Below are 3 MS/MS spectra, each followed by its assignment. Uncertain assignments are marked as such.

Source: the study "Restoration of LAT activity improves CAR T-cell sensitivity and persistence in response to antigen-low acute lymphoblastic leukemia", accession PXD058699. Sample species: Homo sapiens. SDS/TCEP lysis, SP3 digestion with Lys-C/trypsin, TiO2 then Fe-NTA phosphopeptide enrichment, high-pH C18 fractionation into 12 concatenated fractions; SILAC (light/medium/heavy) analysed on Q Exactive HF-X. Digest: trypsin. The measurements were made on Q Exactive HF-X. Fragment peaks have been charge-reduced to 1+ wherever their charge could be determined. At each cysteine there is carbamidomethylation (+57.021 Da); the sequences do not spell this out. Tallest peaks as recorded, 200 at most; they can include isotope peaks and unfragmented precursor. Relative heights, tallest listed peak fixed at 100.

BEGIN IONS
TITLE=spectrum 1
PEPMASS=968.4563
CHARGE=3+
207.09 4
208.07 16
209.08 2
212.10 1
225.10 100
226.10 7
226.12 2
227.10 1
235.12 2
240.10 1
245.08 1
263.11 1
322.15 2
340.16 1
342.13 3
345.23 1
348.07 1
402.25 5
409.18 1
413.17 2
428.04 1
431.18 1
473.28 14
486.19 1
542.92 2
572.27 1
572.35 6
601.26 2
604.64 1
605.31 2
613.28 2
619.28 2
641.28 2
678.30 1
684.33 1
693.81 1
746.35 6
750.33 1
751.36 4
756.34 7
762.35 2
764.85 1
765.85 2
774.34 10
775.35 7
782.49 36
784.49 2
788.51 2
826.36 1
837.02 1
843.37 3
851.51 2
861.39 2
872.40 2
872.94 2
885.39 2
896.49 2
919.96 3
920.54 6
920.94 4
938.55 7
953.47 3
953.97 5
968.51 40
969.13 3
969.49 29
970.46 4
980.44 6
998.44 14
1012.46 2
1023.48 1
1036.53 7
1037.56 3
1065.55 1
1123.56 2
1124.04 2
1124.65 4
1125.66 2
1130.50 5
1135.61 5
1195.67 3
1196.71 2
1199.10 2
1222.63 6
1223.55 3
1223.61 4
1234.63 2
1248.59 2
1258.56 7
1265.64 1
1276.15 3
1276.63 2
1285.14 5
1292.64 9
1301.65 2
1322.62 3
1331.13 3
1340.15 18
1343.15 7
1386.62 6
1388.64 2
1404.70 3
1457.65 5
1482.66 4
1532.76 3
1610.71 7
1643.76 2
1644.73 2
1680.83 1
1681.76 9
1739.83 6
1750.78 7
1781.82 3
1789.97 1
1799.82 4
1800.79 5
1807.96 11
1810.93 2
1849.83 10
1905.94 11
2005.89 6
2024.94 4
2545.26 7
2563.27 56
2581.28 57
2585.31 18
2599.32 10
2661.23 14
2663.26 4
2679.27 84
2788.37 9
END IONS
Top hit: unassigned

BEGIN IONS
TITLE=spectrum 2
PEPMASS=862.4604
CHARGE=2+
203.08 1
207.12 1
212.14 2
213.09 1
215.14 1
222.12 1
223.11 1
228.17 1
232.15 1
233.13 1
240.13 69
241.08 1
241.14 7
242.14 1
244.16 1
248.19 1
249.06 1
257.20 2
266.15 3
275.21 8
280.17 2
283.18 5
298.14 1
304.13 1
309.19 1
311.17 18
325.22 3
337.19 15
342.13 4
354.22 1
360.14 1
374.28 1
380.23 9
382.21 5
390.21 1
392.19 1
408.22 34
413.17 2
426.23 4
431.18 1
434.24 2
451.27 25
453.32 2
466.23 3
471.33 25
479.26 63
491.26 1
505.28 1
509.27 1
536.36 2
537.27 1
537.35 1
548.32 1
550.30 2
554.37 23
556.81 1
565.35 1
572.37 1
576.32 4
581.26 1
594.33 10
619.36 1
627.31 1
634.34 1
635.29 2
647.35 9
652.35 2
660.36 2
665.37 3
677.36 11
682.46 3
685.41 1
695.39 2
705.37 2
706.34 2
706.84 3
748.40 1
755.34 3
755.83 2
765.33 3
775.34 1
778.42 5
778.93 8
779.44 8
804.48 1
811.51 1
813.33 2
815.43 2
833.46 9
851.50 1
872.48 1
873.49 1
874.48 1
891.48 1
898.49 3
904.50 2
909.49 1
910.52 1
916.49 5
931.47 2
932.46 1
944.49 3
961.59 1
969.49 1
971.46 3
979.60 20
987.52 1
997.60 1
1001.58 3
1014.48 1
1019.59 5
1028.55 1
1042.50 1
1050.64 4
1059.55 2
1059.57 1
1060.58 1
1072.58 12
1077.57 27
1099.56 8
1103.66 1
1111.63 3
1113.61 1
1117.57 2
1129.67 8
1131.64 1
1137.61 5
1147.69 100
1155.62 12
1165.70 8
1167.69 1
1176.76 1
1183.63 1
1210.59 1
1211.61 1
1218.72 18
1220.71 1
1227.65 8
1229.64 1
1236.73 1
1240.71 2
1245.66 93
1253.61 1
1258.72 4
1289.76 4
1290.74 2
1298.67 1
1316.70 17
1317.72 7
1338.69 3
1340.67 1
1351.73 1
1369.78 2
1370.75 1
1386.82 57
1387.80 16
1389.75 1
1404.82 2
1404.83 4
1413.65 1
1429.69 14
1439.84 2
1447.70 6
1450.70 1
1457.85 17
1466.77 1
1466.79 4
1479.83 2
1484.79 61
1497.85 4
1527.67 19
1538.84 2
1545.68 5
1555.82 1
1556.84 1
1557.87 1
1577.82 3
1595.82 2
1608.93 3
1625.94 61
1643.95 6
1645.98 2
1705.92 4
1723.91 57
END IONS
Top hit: unidentified

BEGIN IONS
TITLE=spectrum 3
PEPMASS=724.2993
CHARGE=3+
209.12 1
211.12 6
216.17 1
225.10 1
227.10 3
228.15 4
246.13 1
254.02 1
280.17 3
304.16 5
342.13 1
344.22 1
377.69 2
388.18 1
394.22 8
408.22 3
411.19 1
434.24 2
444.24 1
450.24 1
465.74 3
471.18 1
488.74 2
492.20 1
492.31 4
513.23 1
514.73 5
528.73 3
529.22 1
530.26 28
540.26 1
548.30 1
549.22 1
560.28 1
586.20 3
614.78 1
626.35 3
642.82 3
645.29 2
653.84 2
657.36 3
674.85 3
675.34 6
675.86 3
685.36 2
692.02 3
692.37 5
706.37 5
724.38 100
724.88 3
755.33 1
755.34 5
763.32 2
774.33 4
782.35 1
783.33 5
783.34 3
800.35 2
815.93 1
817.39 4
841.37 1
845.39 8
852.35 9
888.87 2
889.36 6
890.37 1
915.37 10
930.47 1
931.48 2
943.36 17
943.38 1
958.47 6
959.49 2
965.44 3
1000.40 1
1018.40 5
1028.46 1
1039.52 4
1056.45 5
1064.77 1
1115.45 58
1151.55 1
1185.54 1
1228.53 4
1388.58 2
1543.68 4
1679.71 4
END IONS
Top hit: ARPS[+79.9663]PGHCLPEDEDPEER [0.99]
Identified fragments:
| m/z | ion |
|---|---|
| 304.16 | y2 |
| 530.26 | y4 |
| 645.29 | y5 |
| 774.33 | y6 |
| 889.36 | y7 |
| 1018.40 | y8 |
| 1115.45 | y9 |
| 1228.53 | y10 |
| 614.78 | y10^2 |
| 1388.58 | y11 |
| 763.32 | y12^2 |
| 1679.71 | y14 |
| 228.15 | b2 |
| 492.20 | b4 |
| 783.33 | b7 |
| 943.36 | b8 |
| 1056.45 | b9 |
| 528.73 | b9^2 |
| 513.23 | y4-NH3 |
| 1000.40 | y8-H2O |
| 549.22 | y9-H2O^2 |
| 211.12 | b2-NH3 |
| 394.22 | b4-H3PO4 |
| 548.30 | b6-H3PO4 |
| 685.36 | b7-H3PO4 |
| 845.39 | b8-H3PO4 |
| 958.47 | b9-H3PO4 |
| 1543.68 | b14-H3PO4 |
| 755.34 | a7 |
| 915.37 | a8 |
| 1028.46 | a9 |
| 227.10 | internal PE |
| 342.13 | internal PED |
| 471.18 | internal PEDE |
| 586.20 | internal PEDED |